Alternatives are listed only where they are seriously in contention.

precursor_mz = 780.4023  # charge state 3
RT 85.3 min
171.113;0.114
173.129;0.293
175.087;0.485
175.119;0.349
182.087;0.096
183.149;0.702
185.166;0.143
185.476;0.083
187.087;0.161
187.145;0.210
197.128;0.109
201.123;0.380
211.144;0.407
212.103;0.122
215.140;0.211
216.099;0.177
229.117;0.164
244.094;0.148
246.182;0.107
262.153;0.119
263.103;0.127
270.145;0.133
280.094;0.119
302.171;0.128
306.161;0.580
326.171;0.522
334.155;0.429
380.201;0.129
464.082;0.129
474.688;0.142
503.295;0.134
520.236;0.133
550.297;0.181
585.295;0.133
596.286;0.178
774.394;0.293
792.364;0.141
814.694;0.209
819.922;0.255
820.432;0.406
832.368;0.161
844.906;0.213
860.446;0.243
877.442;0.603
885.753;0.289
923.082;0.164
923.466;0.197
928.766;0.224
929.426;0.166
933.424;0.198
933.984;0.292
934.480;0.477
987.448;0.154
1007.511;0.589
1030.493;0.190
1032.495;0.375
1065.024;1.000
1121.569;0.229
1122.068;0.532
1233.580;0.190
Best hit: PLDFLDLERPLPTPQSEESR, 99%
Chemical formula: C103H163N27O35 | Calculated mass: 2338.1805 Da | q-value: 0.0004 | Protein: Mitochondrial fission factor (Mff, Q6PCP5) | Organism: Mus musculus
Fragment annotation: y1 at 175.119, a2 at 183.149, b2 at 211.144, y2 at 262.153, b3 at 326.171, y4 at 520.236, b9^2 at 550.297, precursor-H2O^3 at 774.394, y14^2 at 819.922, y7 at 832.368, y15^2 at 877.442, y8 at 933.424, y16^2 at 933.984, y16^2+i at 934.480, y17^2 at 1007.511, y9 at 1030.493, y18^2 at 1065.024, y19^2 at 1121.569, y19^2+i at 1122.068

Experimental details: Sample from Mus musculus. Sample details: material: brain tryptic digest; dose: 100 ng peptide injected. Enzyme used for proteolysis: trypsin. These are HCD spectra acquired on Q Exactive.